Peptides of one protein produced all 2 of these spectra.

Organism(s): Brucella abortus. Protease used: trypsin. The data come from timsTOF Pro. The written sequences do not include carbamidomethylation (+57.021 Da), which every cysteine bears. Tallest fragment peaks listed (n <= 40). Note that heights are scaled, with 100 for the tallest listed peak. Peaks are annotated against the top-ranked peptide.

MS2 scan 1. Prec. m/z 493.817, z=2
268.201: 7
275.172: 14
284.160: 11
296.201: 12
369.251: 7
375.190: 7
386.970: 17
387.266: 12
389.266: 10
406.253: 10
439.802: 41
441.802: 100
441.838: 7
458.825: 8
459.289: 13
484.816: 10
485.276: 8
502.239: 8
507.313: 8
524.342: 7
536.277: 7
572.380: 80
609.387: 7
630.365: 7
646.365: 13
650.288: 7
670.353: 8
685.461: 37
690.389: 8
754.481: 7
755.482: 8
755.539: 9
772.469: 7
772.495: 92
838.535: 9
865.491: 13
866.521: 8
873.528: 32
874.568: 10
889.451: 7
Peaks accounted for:
772.50,y8
572.38,y6
685.46,y7
873.53,y9
275.17,y3
459.29,y5
284.16,b3-H2O
484.82,parent-H2O++
754.48,y8-H2O
Peptide candidates:
  LTSLLALGAK (very strong)

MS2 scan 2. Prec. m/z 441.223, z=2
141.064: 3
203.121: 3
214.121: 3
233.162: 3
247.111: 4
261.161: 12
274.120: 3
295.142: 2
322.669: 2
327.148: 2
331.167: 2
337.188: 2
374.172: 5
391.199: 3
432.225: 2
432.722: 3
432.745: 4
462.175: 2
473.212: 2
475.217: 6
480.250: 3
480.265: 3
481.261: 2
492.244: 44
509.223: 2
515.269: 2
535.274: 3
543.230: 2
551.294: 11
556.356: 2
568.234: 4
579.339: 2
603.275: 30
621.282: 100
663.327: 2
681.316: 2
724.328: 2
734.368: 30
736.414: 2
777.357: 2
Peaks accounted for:
621.28,y5
492.24,y4
603.28,y5-H2O
734.37,y6
261.16,b2
475.22,y4-NH3
374.17,y3-NH3
233.16,a2
391.20,y3
432.23,parent-H2O++
Peptide candidates:
  FLETTDR (very strong)

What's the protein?
HTH-type transcriptional regulator (BruAb2_0715, Q577R3).

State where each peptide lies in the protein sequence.
LTSLLALGAK (157-166), FLETTDR (170-176).

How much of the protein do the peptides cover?
Together they cover 17 out of 194 residues (9%).